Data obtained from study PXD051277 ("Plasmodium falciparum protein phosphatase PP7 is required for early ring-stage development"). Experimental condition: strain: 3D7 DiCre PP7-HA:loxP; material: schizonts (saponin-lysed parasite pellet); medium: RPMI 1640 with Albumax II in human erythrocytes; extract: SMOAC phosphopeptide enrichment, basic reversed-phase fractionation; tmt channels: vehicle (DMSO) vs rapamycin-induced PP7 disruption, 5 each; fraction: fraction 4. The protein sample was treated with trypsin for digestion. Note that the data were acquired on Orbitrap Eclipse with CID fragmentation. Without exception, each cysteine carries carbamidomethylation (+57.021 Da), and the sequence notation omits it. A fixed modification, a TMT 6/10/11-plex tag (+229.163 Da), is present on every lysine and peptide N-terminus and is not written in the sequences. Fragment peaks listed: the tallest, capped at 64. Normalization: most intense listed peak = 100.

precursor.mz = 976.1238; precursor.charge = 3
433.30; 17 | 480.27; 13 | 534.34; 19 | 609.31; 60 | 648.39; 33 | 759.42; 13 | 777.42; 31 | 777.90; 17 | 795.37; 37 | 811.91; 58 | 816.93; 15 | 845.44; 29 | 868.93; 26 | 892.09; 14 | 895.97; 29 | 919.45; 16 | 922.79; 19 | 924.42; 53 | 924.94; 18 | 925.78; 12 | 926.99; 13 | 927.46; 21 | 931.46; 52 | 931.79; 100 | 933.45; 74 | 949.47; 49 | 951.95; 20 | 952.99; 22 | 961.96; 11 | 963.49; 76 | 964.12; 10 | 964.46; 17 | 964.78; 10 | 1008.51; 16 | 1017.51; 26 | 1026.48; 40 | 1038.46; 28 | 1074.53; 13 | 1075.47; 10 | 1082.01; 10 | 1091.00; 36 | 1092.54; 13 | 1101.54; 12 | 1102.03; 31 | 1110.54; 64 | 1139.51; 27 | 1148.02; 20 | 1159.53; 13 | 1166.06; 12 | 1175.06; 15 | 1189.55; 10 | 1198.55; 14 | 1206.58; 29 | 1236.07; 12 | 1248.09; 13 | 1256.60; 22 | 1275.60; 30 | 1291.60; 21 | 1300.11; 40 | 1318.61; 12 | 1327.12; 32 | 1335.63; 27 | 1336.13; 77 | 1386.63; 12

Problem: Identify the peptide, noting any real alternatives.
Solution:
1. SYEGEENTGKS(+79.97)NEGEENTGK - 99%

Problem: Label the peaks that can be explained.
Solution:
433.30 → y2
480.27 → b2
534.34 → y3
609.31 → b3
648.39 → y4
759.42 → y5-H2O
795.37 → b5
811.91 → b11-H3PO4^2
816.93 → y11-H3PO4^2
845.44 → y12-H3PO4^2
868.93 → b12-H3PO4^2
895.97 → y13-H3PO4^2
924.42 → b6
933.45 → b13-H3PO4^2
952.99 → y14-H3PO4^2
961.96 → b14-H3PO4^2
963.49 → y7
1017.51 → y15-H3PO4^2
1026.48 → b15-H3PO4^2
1038.46 → b7
1074.53 → y8-H2O
1075.47 → b15^2
1091.00 → b16-H3PO4^2
1092.54 → y8
1110.54 → y17-H3PO4^2
1139.51 → b8
1148.02 → b17-H3PO4^2
1159.53 → y17^2
1175.06 → y18-H3PO4^2
1189.55 → y9-NH3
1198.55 → b18-H3PO4^2
1206.58 → y9
1256.60 → y19-H3PO4^2
1275.60 → y10-H3PO4

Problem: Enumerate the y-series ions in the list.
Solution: y2, y3, y4, y7, y8, y9 and y17.